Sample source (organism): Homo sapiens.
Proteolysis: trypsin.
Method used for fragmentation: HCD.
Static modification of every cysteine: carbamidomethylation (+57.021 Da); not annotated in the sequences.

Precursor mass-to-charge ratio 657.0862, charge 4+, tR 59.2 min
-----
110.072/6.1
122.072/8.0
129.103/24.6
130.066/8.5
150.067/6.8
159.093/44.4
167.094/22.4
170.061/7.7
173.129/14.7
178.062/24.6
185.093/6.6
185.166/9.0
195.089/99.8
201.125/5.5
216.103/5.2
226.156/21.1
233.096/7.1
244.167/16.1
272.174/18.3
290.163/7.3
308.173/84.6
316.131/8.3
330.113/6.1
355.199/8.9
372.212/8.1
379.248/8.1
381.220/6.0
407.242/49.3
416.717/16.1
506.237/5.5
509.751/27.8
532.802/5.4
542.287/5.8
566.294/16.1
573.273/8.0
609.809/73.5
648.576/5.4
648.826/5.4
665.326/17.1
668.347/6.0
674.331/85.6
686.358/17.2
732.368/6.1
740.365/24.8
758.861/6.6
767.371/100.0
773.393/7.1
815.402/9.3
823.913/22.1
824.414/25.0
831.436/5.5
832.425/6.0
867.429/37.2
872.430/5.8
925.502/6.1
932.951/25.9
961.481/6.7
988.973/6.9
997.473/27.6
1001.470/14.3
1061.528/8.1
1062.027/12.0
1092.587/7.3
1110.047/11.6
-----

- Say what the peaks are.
  272.174 [y2 +PR], 832.425 [y6], 416.717 [y6++], 961.481 [y7 +E], 509.751 [y8++ +G], 566.294 [y9++ +L], 609.809 [y10++ +S], 674.331 [y11++ +E], 767.371 [y12++ +W], 823.913 [y13++ +L], 867.429 [y14++ +S], 932.951 [y15++ +M], 997.473 [y16++ +E], 1061.528 [y17++ +K], 1110.047 [y18++ +P], 740.365 [y18+++], 773.393 [y19+++ +V], 195.089 [b2 +GH], 308.173 [b3 +L], 407.242 [b4 +V], 381.220 [b7++ +PKE], 1092.587 [b10 +MSL], 542.287 [y4-NH3], 815.402 [y6-NH3], 1001.470 [y8-NH3], 758.861 [y12-NH3++], 290.163 [b3-H2O], 372.212 [b7-H2O++], 824.414 [b15-NH3++], 167.094 [a2], 379.248 [a4], 173.129 [internal-SL-CO], 201.125 [internal-SL], 226.156 [internal-PK], 316.131 [internal-WE], 355.199 [internal-PKE], 573.273 [internal-PKEMS], 686.358 [internal-PKEMSL], 110.072 [immonium H], 159.093 [immonium W], 1062.027 [y17++ isotope]

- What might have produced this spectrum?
  GHLVPKEMSLWESLGESWMRPR [very high, 99%]

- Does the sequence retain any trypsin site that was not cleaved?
  1, on the C-terminal side of K6.

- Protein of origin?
  Epidermal growth factor receptor kinase substrate 8-like protein 2 (EPS8L2, Q9H6S3), residues 382 to 403.

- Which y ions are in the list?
  y2, y6, y7, y8, y9, y10, y11, y12, y13, y14, y15, y16, y17, y18 and y19.